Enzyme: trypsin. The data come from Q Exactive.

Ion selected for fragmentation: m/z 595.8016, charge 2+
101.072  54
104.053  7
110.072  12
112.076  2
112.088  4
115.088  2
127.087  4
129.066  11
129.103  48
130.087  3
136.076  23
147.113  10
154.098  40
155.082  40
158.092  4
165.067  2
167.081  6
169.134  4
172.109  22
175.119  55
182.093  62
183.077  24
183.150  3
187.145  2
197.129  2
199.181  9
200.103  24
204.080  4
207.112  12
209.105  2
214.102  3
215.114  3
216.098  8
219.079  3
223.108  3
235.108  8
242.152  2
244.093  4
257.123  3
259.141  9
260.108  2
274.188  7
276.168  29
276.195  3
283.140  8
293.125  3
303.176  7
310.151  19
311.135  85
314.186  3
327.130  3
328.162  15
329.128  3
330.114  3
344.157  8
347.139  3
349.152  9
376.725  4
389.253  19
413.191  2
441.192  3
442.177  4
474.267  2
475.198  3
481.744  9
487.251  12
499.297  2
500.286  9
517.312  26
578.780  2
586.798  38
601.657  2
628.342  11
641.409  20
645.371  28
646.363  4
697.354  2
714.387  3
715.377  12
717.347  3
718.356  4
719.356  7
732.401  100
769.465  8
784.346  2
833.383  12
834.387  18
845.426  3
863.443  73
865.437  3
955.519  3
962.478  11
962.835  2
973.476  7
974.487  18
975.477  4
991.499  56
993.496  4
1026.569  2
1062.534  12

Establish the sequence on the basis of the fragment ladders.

Converting the precursor at m/z 595.8016 (2+) to neutral mass gives 1189.589 Da.

y-ion series, C-terminus onward, starting at 19.018 (water plus a proton):
y1 175.119: +156.101 = R
y2 276.168: +101.049 = T
y3 389.253: +113.085 = L/I
y4 517.312: +128.059 = Q
y5 645.371: +128.059 = Q
y6 732.401: +87.030 = S
y7 863.443: +131.042 = M
y8 991.499: +128.056 = Q
y9 1062.534: +71.035 = A
Final y -> MH+: 128.06 = Q

b series, N-terminal residue first, counted from a proton (1.007):
b2 200.103: +199.096 = maybe A + Q; order not shown
b3 328.162: +128.059 = Q

Assigned peptide QAQMSQQITR, theoretical mass 1189.587 Da. The masses do not tell L from I, so that choice is not read from the ladders.

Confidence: confident
Ion assignments: 732.401 (y6), 311.135 (b3-NH3), 863.443 (y7), 182.093 (b2-H2O), 991.499 (y8), 175.119 (y1), 101.072 (a1), 586.798 (precursor-H2O 2+), 276.168 (y2), 645.371 (y5), 517.312 (y4), 183.077 (b2-NH3), 200.103 (b2), 172.109 (a2), 389.253 (y3), 310.151 (b3-H2O), 328.162 (b3), 1062.534 (y9), 715.377 (y6-NH3), 487.251 (y8-H2O 2+), 628.342 (y5-NH3), 500.286 (y4-NH3), 259.141 (y2-NH3), 216.098 (SQ internal), 344.157 (SQQ internal), 104.053 (Imm-M), 158.092 (y1-NH3), 112.088 (Imm-R-NH3), 442.177 (b4-NH3), 714.387 (y6-H2O), 475.198 (QMSQ internal), 441.192 (b4-H2O), 219.079 (MS internal), 329.128 (QMS-H2O internal), 314.186 (y5-H2O 2+), 347.139 (QMS internal), 257.123 (QQ internal), 845.426 (y7-H2O), 260.108 (QM internal), 499.297 (y4-H2O), 784.346 (b7-H2O), 242.152 (QI internal)